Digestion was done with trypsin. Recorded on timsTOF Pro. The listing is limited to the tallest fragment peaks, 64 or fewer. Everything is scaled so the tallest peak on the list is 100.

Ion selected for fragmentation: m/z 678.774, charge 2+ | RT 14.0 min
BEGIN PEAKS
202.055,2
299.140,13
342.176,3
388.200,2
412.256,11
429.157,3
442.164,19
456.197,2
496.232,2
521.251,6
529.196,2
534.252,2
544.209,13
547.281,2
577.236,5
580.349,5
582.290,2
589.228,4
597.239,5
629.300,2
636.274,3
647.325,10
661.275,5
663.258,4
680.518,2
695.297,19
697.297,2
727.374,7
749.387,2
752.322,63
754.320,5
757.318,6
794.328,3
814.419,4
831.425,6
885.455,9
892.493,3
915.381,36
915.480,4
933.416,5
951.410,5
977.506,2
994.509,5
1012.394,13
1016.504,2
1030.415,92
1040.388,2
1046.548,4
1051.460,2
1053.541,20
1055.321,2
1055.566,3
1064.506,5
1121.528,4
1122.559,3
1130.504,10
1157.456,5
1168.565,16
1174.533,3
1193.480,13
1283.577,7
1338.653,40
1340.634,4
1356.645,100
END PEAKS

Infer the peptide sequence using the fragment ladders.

The precursor ion at m/z 678.774 carries charge 2+, so its neutral mass is 1355.533 Da.

From the C-terminus, the y series, with water plus one proton (19.018) as its origin:
y ion 521.251: +502.233 = a gap, left open
y ion 695.297: +174.046 = tentatively S + S
y ion 752.322: +57.025 = G
y ion 915.381: +163.059 = Y
y ion 1030.415: +115.034 = D
y ion 1193.480: +163.065 = Y
Subtracting the last y ion from MH+: 163.06 = Y

So far the sequence reads YYDYG[174.046][502.233], with masses in place of the unread parts.

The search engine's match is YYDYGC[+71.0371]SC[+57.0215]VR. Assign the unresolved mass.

C[+71.0371] accounts for the 174.046 gap (calc. 174.046).
SC[+57.0215]VR accounts for the 502.233 gap (calc. 502.232).
Peptide mass: 1355.527 Da (calculated).

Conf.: 0.90
Fragment ions: y4 = 521.25; y5 = 695.30; y6 = 752.32; y7 = 915.38; y8 = 1030.42; y9 = 1193.48; y9^2+ = 597.24; b3 = 442.16; y8-H2O = 1012.39; a2 = 299.14